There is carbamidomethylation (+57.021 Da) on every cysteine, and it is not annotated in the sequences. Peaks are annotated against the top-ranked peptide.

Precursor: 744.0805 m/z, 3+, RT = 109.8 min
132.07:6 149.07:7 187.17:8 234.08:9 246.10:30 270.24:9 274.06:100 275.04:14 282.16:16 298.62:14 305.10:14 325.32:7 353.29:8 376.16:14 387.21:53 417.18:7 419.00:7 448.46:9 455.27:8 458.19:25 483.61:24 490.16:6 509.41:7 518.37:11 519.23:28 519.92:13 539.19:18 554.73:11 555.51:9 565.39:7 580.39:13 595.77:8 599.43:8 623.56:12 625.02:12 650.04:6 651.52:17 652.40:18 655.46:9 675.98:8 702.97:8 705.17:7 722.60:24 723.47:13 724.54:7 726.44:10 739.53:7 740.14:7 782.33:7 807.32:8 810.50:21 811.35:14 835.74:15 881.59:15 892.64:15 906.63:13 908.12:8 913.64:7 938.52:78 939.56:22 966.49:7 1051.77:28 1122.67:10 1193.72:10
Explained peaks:
234.08  y2+
246.10  a2+
270.24  y5++
274.06  b2+
305.10  y3+
376.16  y4+
387.21  b3+
448.46  b9++
458.19  b4+
539.19  y5+
554.73  b12++
652.40  y6+
739.53  b7+
810.50  y8+
811.35  y8+ isotope
881.59  y9+
913.64  y21-H2O++
938.52  y10+
939.56  y10+ isotope
966.49  b10+
1051.77  y11+
1122.67  y12+
1193.72  y13+
Leading candidate: SWLAPALVGAAAALGASALYAASK (confidence 99%)
Mods: none
Calculated mass: 2229.2158 Da
Bonds covered: 17 of 23
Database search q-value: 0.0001
Protein match: Alpha/beta hydrolase (KEC54_00270, A0AAX3WH99)
Residues: 17-40
Organism: Methylorubrum extorquens

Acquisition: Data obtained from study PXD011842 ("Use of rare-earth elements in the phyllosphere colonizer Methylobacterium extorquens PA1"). Origin (species): Methylorubrum extorquens PA1. Recorded for this sample: strain: PA1; material: bacterial cells; setting: in planta (Arabidopsis thaliana phyllosphere). The digesting enzyme was trypsin. MS instrument: Orbitrap Fusion | fragmentation: HCD. Fragment tolerance: 0.5 m/z.